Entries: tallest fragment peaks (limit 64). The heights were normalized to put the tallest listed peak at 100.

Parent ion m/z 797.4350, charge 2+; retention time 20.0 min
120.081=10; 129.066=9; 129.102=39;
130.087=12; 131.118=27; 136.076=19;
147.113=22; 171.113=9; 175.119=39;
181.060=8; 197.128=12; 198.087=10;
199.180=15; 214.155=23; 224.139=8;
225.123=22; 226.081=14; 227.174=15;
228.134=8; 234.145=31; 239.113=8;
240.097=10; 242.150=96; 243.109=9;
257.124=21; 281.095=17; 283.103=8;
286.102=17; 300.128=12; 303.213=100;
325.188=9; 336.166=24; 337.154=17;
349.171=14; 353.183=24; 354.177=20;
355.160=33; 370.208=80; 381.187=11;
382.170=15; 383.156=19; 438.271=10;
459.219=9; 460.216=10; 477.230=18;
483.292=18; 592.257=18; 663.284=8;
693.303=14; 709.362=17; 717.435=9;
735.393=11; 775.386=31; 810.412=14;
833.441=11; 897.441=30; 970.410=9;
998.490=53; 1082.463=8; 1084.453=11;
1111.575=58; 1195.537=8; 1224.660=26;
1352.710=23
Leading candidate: IQQILTSTGFSDKR
Match confidence: almost certain, 99%
Modifications: none | Formula: C69H116N20O23 | Calculated monoisotopic mass: 1592.8522 Da | Mass error: +2.0 ppm | Bonds covered: 9 of 13 | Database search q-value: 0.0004 | Protein: Dimethyladenosine transferase (Dimt1, Q9D0D4) | Precursor neutral mass: 1592.855 Da
Ions assigned: 175.119 y1+, 303.213 y2+, 709.362 y6+, 810.412 y7+, 897.441 y8+, 998.490 y9+, 1111.575 y10+, 1224.660 y11+, 1352.710 y12+, 242.150 b2+, 370.208 b3+, 483.292 b4+, 224.139 b2-H2O+, 225.123 b2-NH3+, 353.183 b3-NH3+, 214.155 a2+, 199.180 internal-IL-CO, 227.174 internal-IL, 257.124 internal-QQ, 120.081 F immonium

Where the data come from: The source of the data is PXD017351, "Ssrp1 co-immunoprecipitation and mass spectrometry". The analysed material came from Mus musculus. Sample conditions: strain: E14 embryonic stem cells; material: cells; treatment: control: 3HA tag only (empty pCAG-3HA); extract: anti-HA immunoprecipitation. Protease: trypsin. Instrument = Q Exactive; fragmentation = HCD.